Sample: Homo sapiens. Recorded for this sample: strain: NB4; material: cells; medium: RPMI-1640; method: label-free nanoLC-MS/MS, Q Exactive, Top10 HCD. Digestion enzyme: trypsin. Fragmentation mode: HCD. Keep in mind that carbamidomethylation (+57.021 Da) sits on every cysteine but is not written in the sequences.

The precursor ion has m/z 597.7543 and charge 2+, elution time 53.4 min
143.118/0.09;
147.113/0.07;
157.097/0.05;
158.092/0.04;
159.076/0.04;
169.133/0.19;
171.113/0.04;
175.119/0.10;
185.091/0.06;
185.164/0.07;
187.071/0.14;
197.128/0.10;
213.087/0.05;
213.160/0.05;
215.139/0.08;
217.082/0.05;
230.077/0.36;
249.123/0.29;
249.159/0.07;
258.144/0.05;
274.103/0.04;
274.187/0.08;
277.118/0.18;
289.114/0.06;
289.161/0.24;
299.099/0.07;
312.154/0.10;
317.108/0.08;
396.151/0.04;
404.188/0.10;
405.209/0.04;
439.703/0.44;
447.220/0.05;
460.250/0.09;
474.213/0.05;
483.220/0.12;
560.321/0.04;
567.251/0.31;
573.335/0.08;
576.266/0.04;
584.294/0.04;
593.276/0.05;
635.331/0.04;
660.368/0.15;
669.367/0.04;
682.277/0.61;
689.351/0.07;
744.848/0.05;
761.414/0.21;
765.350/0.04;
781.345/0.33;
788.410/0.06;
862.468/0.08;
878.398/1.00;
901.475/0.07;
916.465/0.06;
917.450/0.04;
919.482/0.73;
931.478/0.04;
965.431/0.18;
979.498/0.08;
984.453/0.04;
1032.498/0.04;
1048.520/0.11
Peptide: [Carbamyl]-GESPVDYDGGR - 99%
Modifications: carbamylation on the N-terminus
Chemical formula: C48H71N15O21
Mass error: -0.7 ppm
Bond coverage: 8 of 10
Taxon: Homo sapiens
Neutral mass: 1193.494 Da
Order not fixed by the main ion series: G1-E2
Assignments: 175.119 (y1), 289.161 (y3), 404.188 (y4), 567.251 (y5), 682.277 (y6), 781.345 (y7), 878.398 (y8), 439.703 (y8(2+)), 965.431 (y9), 483.220 (y9(2+)), 230.077 (b2), 317.108 (b3), 158.092 (y1-NH3), 474.213 (y9-H2O(2+)), 299.099 (b3-H2O), 396.151 (b4-H2O), 289.114 (a3), 157.097 (SP-CO internal), 169.133 (PV-CO internal), 185.091 (SP internal), 197.128 (PV internal), 217.082 (ES internal), 312.154 (PVD internal)